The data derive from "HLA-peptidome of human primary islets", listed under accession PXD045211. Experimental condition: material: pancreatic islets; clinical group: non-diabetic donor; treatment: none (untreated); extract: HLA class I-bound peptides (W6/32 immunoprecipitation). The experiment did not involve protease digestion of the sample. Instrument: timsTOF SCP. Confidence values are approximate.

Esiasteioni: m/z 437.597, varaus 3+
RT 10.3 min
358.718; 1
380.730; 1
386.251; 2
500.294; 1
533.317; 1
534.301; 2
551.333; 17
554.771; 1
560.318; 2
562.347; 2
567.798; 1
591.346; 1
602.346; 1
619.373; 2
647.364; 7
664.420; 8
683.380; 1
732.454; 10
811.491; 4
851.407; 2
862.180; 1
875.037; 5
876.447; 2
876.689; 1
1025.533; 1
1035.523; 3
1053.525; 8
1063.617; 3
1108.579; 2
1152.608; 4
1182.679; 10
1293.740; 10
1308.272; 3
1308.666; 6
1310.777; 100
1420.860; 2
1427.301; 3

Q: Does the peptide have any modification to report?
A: No, nothing to report.

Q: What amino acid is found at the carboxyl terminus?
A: Lysine (K).

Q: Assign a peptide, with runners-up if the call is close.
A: {"RTKNFIFRTK": "99%"}

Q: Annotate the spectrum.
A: y4 551.333 | y5 664.420 | y6 811.491 | b3 386.251 | b4 500.294 | b5 647.364 | b6++ 380.730 | b8 1063.617 | y4-H2O 533.317 | y4-NH3 534.301 | a5 619.373 | parent 1310.777